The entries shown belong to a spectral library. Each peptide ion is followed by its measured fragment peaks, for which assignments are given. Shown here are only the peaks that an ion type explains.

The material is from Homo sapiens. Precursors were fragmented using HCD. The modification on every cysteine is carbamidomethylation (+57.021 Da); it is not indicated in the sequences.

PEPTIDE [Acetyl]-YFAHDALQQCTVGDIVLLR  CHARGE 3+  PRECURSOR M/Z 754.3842
productMz:110.071 | i:46 | label:immonium H
productMz:120.081 | i:54 | label:immonium F
productMz:136.076 | i:53 | label:immonium Y
productMz:175.119 | i:129 | label:y(1)
productMz:201.123 | i:25 | label:internal-TV
productMz:242.150 | i:22 | label:internal-LQ
productMz:257.125 | i:24 | label:internal-QQ
productMz:288.203 | i:40 | label:y(2)
productMz:401.285 | i:73 | label:y(3)
productMz:471.198 | i:21 | label:internal-FAHD
productMz:500.354 | i:168 | label:y(4)
productMz:613.438 | i:249 | label:y(5)
productMz:630.268 | i:24 | label:b(10)-NH3++
productMz:638.778 | i:37 | label:b(10)++
productMz:680.290 | i:69 | label:b(11)-H2O++
productMz:680.796 | i:70 | label:b(11)-H2O++ iso1
productMz:689.303 | i:48 | label:b(11)++
productMz:728.466 | i:139 | label:y(6)
productMz:785.488 | i:1000 | label:y(7)
productMz:884.557 | i:237 | label:y(8)
productMz:985.607 | i:135 | label:y(9)
productMz:1359.561 | i:22 | label:b(11)-H2O
ID confidence: firm

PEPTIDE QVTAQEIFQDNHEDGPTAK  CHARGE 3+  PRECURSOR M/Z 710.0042
productMz:120.081 | i:309 | label:immonium F
productMz:129.103 | i:272 | label:y(1)-H2O
productMz:147.113 | i:202 | label:y(1)
productMz:200.139 | i:778 | label:a(2)
productMz:210.124 | i:276 | label:b(2)-H2O
productMz:211.107 | i:196 | label:b(2)-NH3
productMz:258.108 | i:227 | label:internal-QE
productMz:312.153 | i:469 | label:b(3)-NH3
productMz:430.194 | i:239 | label:internal-TAQE
productMz:473.273 | i:1000 | label:y(5)
productMz:588.300 | i:246 | label:y(6)
productMz:639.311 | i:315 | label:b(6)-H2O
productMz:640.301 | i:233 | label:b(6)-NH3
productMz:679.799 | i:356 | label:y(12)++
productMz:680.304 | i:409 | label:y(12)++ iso1
productMz:703.998 | i:365 | label:precursor-H2O+++
productMz:717.340 | i:210 | label:y(7)
productMz:736.341 | i:224 | label:y(13)++
productMz:752.394 | i:207 | label:b(7)-H2O
productMz:792.363 | i:237 | label:y(14)-NH3++
productMz:856.886 | i:232 | label:b(15)++
productMz:950.937 | i:211 | label:y(17)++
productMz:968.447 | i:214 | label:y(9)
productMz:1083.467 | i:372 | label:y(10)
ID confidence: firm

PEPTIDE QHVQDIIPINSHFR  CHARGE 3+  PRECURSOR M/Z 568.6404
productMz:110.072 | i:38 | label:immonium H
productMz:175.120 | i:76 | label:y(1)
productMz:183.150 | i:155 | label:internal-IP-CO
productMz:211.145 | i:58 | label:internal-IP
productMz:248.115 | i:50 | label:b(2)-H2O
productMz:249.099 | i:128 | label:b(2)-NH3
productMz:266.126 | i:52 | label:b(2)
productMz:295.639 | i:33 | label:b(5)-H2O++
productMz:304.645 | i:34 | label:b(5)++
productMz:322.188 | i:43 | label:y(2)
productMz:325.189 | i:35 | label:internal-PIN
productMz:343.162 | i:34 | label:internal-VQD
productMz:347.187 | i:72 | label:b(3)-H2O
productMz:348.166 | i:51 | label:b(3)-NH3
productMz:365.195 | i:82 | label:b(3)
productMz:435.734 | i:277 | label:y(7)++
productMz:459.249 | i:43 | label:y(3)
productMz:476.228 | i:50 | label:b(4)-NH3
productMz:546.281 | i:103 | label:y(4)
productMz:590.271 | i:231 | label:b(5)-H2O
productMz:591.257 | i:325 | label:b(5)-NH3
productMz:608.282 | i:188 | label:b(5)
productMz:643.296 | i:45 | label:y(5)-NH3
productMz:660.324 | i:407 | label:y(5)
productMz:693.371 | i:52 | label:a(6)
productMz:703.354 | i:159 | label:b(6)-H2O
productMz:704.344 | i:160 | label:b(6)-NH3
productMz:721.366 | i:288 | label:b(6)
productMz:773.407 | i:142 | label:y(6)
productMz:816.441 | i:54 | label:b(7)-H2O
productMz:817.431 | i:56 | label:b(7)-NH3
productMz:834.451 | i:88 | label:b(7)
productMz:853.438 | i:81 | label:y(7)-NH3
productMz:870.461 | i:1000 | label:y(7)
ID confidence: firm